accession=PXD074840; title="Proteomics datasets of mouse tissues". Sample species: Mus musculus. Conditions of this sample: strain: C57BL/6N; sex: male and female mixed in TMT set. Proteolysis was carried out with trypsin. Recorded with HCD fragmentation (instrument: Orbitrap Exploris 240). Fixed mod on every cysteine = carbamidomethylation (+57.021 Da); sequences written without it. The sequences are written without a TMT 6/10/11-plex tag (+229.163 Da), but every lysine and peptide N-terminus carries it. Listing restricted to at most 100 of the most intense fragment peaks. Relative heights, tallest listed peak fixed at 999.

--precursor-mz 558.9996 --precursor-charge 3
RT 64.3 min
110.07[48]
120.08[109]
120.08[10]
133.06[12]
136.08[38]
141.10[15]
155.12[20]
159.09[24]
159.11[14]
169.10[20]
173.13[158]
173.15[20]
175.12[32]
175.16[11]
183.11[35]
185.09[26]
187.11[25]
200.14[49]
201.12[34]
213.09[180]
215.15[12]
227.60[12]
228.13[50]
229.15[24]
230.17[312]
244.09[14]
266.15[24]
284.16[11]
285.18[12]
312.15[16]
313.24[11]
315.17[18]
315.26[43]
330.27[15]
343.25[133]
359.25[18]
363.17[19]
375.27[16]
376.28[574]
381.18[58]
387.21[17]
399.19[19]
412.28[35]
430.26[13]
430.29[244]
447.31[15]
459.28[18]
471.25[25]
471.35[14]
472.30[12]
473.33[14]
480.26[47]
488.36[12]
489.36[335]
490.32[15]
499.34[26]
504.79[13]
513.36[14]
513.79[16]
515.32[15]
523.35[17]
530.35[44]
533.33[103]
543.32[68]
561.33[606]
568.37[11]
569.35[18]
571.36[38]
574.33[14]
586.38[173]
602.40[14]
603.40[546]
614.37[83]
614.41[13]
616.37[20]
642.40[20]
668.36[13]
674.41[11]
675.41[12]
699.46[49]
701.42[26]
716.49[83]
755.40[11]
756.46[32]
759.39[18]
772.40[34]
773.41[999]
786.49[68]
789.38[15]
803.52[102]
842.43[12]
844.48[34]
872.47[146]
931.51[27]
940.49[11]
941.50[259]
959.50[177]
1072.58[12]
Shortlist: {"ISMPDVSLNLK": 0.99}
Modifications: only the fixed ones
Molecular formula: C69[13C]8H133N15[15N]2O21S
Calculated monoisotopic mass: 1673.9792 Da
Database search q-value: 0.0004
From protein: AHNAK nucleoprotein (Ahnak, E9Q616)
Location: 1572-1582
Species: Mus musculus
Precursor neutral mass: 1673.977 Da
Interpreted peaks: 773.41: b5 | 561.33: b3 | 376.28: y1 | 603.40: y3 | 489.36: y2 | 230.17: intact tag | 941.50: b7-H2O | 430.29: b2 | 213.09: internal PD | 959.50: b7 | 586.38: y3-NH3 | 173.13: internal SL-CO | 872.47: b6 | 343.25: b1 | 533.33: a3 | 803.52: y5 | 716.49: y4 | 543.32: b3-H2O | 786.49: y5-NH3 | 228.13: internal LN | 200.14: internal LN-CO | 699.46: y4-NH3 | 315.26: a1 | 412.28: b2-H2O | 183.11: internal SL-H2O | 201.12: internal SL | 844.48: a6 | 931.51: a7 | 185.09: internal PD-CO | 187.11: internal VS | 169.10: internal VS-H2O | 399.19: internal PDVS | 359.25: y1-NH3 | 315.17: internal SLN | 312.15: internal PDV | 159.11: internal VS-CO | 471.35: y2-H2O | 1072.58: b8 | 755.40: b5-H2O